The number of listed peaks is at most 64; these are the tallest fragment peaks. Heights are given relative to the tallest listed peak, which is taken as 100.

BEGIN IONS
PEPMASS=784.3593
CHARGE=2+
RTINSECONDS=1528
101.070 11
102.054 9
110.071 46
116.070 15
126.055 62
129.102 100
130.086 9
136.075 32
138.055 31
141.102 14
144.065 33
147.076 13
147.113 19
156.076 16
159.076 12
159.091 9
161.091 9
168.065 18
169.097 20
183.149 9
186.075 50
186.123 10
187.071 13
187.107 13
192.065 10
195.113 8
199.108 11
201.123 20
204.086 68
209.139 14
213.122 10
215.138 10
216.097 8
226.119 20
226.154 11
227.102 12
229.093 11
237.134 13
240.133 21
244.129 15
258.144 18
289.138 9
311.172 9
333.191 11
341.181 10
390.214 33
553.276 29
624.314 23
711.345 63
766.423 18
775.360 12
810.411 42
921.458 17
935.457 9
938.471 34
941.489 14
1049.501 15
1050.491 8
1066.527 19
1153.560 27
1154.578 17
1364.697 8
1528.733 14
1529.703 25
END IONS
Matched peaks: imm(Q) 101.07; imm(E) 102.05; y1-H2O 129.10; y1-NH3 130.09; imm(Y) 136.08; y1 147.11; a2 159.08; imm(W) 159.09; b2 187.07; int(VSA-H2O) 240.13; int(VSA) 258.14; y2 333.19; y3 390.21; y4 553.28; y5 624.31; y6 711.35; precursor-H2O 2+ 775.36; y7 810.41; y8 938.47; y9-NH3 1049.50; y9 1066.53; y10 1153.56
Top candidate: GENNSQQVSAYGWK (high, 99%)
Modifications: none; Monoisotopic mass: 1566.7063 Da; Backbone bonds with an ion: 11 of 13; From protein: UTP--glucose-1-phosphate uridylyltransferase-like (LOC103516544, A0A3Q0JDB0); Protein positions: 4-17; Observed mass: 1566.704 Da; Order taken from the database: G1-E2

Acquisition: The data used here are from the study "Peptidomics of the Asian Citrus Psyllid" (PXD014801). Derived from Diaphorina citri. The peptides were analyzed without enzymatic digestion. Spectrometer: Orbitrap Fusion Lumos.